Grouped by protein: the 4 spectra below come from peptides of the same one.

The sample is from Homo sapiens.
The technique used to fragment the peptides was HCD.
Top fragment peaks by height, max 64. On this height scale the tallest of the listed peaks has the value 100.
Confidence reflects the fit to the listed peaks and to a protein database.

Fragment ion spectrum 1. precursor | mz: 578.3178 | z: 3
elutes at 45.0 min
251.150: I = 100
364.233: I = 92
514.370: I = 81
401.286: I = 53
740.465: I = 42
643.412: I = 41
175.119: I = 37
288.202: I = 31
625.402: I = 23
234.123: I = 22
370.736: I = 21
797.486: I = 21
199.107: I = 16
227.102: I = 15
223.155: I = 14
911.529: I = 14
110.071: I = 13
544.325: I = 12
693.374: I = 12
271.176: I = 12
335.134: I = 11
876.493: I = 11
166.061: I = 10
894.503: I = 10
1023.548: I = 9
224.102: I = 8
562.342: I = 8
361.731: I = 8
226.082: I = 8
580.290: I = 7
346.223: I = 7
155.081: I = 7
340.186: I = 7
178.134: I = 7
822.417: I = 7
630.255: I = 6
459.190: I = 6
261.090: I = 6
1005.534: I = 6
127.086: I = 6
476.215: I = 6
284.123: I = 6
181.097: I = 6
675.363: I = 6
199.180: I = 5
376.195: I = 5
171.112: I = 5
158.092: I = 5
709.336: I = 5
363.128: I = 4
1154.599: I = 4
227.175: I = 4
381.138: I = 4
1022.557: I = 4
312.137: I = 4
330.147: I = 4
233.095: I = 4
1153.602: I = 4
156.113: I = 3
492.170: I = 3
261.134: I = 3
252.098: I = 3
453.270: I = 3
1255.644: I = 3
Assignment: LHIPTMENGPELILR (confidence 0.99)
Explained peaks:
imm. H: 110.071
internal-GP-CO: 127.086
internal-GP: 155.081
y1-NH3+: 158.092
internal-PT-CO: 171.112
y1+: 175.119
internal-PT-H2O: 181.097
internal-PT: 199.107
internal-LI-CO: 199.180
a2+: 223.155
internal-PE: 227.102
internal-LI: 227.175
internal-TM: 233.095
b2+: 251.150
internal-ME: 261.090
y2-NH3+: 271.176
internal-GPE: 284.123
y2+: 288.202
internal-PTM-H2O: 312.137
internal-PTM: 330.147
internal-PEL: 340.186
b3-H2O+: 346.223
y6-H2O++: 361.731
b3+: 364.233
y6++: 370.736
y3+: 401.286
internal-PELI: 453.270
internal-PTME: 459.190
y4+: 514.370
b5-H2O+: 544.325
y5-H2O+: 625.402
internal-PTMENG: 630.255
y5+: 643.412
b6-H2O+: 675.363
b6+: 693.374
y6+: 740.465
y7+: 797.486
b7+: 822.417
y8-NH3+: 894.503
y8+: 911.529
y9-H2O+: 1022.557
y9-NH3+: 1023.548
y10-H2O+: 1153.602
y10-H2O+ M+1: 1154.599
y11-NH3+: 1255.644

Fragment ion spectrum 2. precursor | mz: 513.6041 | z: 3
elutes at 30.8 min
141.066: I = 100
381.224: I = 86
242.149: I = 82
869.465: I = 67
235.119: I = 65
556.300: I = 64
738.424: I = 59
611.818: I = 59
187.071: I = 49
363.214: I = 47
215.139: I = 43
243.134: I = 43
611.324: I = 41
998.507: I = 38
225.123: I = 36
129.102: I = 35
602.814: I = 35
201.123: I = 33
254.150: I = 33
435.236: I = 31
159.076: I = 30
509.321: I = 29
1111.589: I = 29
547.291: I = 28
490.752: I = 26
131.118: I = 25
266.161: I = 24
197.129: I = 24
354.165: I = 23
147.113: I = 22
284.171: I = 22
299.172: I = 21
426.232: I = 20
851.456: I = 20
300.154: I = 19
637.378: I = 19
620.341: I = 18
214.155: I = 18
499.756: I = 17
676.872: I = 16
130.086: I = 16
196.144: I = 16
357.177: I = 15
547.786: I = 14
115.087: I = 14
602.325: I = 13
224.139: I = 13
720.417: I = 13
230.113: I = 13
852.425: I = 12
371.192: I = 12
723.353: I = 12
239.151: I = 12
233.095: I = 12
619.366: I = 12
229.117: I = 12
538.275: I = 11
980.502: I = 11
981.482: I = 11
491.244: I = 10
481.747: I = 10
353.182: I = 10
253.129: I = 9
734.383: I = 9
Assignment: ADLQLEMTQKPHK (confidence 0.99)
Explained peaks:
y1-H2O+: 129.102
y1-NH3+: 130.086
y1+: 147.113
a2+: 159.076
b2+: 187.071
internal-DL-CO: 201.123
internal-LQ-CO: 214.155
internal-LE-CO: 215.139
internal-LE-H2O: 225.123
internal-DL: 229.117
internal-TQ: 230.113
internal-MT: 233.095
internal-PH: 235.119
internal-LQ: 242.149
internal-LE: 243.134
y2-H2O+: 266.161
y2+: 284.171
b3+: 300.154
internal-QLE-H2O: 353.182
internal-DLQ: 357.177
y3-H2O+: 363.214
internal-QLE: 371.192
y3+: 381.224
y7-H2O++: 426.232
y7++: 435.236
y8-H2O++: 490.752
y8-NH3++: 491.244
y8++: 499.756
y4+: 509.321
y9-H2O++: 547.291
y9-NH3++: 547.786
y9++: 556.300
y10-H2O++: 611.324
y10-NH3++: 611.818
y5+: 637.378
y11++: 676.872
y6-H2O+: 720.417
y12++: 734.383
y6+: 738.424
y7-H2O+: 851.456
y7+: 869.465
y8-H2O+: 980.502
y8-NH3+: 981.482
y8+: 998.507
y9+: 1111.589

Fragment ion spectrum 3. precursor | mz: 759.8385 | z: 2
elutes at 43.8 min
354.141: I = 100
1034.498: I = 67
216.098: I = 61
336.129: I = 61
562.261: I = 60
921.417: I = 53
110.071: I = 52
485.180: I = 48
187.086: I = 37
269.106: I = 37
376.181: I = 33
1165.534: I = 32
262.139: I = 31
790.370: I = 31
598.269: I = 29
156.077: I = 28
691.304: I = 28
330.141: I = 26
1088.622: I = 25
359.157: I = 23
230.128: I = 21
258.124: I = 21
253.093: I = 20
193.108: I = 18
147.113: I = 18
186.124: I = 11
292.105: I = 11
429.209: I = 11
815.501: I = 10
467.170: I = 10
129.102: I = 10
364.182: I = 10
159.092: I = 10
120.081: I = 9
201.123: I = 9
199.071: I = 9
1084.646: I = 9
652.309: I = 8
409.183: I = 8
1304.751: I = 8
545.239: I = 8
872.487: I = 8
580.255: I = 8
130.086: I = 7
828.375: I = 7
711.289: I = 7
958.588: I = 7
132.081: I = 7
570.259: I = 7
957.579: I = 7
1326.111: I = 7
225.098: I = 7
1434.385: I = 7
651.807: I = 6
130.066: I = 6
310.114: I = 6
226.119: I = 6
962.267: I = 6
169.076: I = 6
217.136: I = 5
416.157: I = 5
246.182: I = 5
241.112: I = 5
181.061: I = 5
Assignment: TDHMLMVEWNDK (confidence 0.99)
Explained peaks:
imm. H: 110.071
y1-H2O+: 129.102
y1-NH3+: 130.086
y1+: 147.113
imm. W: 159.092
b2-H2O+: 199.071
internal-DH-CO: 225.098
internal-HM-CO: 241.112
internal-DH: 253.093
y2+: 262.139
internal-HM: 269.106
b3-H2O+: 336.129
b3+: 354.141
y3-NH3+: 359.157
y3+: 376.181
internal-WND: 416.157
b4-H2O+: 467.170
b4+: 485.180
y4-NH3+: 545.239
y4+: 562.261
b5-H2O+: 580.255
b5+: 598.269
y10++: 651.807
y10++ M+1: 652.309
y5+: 691.304
b6-H2O+: 711.289
y6+: 790.370
b7+: 828.375
y7+: 921.417
y8+: 1034.498
y9+: 1165.534

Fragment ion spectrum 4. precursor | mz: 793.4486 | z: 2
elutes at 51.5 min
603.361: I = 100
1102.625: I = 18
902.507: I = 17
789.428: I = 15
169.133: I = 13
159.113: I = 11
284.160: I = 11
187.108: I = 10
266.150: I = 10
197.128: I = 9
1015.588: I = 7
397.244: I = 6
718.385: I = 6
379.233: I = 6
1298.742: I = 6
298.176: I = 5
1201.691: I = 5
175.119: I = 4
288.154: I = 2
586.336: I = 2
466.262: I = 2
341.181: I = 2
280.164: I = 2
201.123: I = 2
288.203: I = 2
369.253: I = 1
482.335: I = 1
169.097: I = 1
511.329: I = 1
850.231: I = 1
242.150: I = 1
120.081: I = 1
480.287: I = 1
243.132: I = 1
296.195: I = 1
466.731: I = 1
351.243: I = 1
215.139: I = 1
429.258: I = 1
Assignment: SVTPVSLLADPAFIR (confidence 0.99)
Explained peaks:
imm. F: 120.081
a2+: 159.113
b2-H2O+: 169.097
internal-PV-CO: 169.133
y1+: 175.119
b2+: 187.108
internal-PV: 197.128
internal-VT: 201.123
internal-PVS-H2O: 266.150
internal-VTP-H2O: 280.164
internal-PVS: 284.160
b3+: 288.154
y2+: 288.203
internal-VTP: 298.176
internal-VTPV: 397.244
b5-H2O+: 466.262
y5-NH3+: 586.336
y5+: 603.361
y6+: 718.385
y7+: 789.428
y8+: 902.507
y9+: 1015.588
y10+: 1102.625
y11+: 1201.691
y12+: 1298.742

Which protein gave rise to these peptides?
Branched-chain-amino-acid aminotransferase, mitochondrial (BCAT2, O15382).

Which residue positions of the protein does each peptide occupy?
ADLQLEMTQKPHK (35-47), TDHMLMVEWNDK (62-73), SVTPVSLLADPAFIR (205-219), LHIPTMENGPELILR (357-371).

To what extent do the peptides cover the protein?
Residue count: 55 covered of 392 total (14%).